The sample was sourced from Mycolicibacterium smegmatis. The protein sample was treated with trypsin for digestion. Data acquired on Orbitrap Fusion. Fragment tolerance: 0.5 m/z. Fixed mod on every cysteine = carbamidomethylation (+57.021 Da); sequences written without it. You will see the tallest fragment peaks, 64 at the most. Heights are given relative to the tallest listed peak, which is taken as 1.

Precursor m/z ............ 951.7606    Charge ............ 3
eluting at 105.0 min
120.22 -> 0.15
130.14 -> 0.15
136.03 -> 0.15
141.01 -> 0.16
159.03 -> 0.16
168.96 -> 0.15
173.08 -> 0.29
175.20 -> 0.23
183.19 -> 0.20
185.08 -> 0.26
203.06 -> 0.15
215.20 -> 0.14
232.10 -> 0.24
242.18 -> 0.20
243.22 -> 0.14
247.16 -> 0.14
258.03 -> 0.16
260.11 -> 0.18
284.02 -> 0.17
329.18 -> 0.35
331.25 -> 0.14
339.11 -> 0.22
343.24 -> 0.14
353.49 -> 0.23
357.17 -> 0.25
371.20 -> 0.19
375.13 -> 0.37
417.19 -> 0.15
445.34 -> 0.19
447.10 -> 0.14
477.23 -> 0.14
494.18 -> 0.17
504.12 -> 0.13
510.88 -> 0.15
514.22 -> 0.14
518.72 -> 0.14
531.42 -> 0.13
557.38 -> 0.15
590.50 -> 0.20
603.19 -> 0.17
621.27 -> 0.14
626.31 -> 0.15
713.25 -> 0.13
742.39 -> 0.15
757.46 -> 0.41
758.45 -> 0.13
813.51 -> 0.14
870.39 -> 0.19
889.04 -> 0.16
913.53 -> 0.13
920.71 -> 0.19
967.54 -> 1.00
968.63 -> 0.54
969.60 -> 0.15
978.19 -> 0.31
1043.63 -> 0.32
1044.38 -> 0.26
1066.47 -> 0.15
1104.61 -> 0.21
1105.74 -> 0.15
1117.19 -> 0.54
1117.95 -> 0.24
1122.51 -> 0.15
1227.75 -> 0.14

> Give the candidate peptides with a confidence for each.
DGSDFVFMDSEDFEQHPLPESLVGR, 0.99

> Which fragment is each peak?
Imm-F at 120.22; b2 at 173.08; y1 at 175.20; y2 at 232.10; b3-H2O at 242.18; b3 at 260.11; y3 at 331.25; b4-H2O at 357.17; b4 at 375.13; a5 at 494.18; y5 at 531.42; b6 at 621.27; y7 at 757.46; y7 iso1 at 758.45; y8 at 870.39; y16²⁺ at 920.71; y9 at 967.54; y9 iso1 at 968.63; y17²⁺ at 978.19; y18²⁺ at 1043.63; y10 at 1104.61; y10 iso1 at 1105.74; y19²⁺ at 1117.19

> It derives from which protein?
Elongation factor P (efp, A0QWR4), residues 76 to 100.

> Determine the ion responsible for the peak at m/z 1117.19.
m/z 1117.19 corresponds to y19²⁺, i.e. the last 19 residues (FMDSEDFEQHPLPESLVGR), charge 2+.

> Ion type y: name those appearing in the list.
y1, y2, y3, y5, y7, y8, y9, y10, y16, y17, y18 and y19.

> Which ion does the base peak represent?
For m/z 967.54, the assignment is y9: the last 9 residues (PLPESLVGR), charge 1+.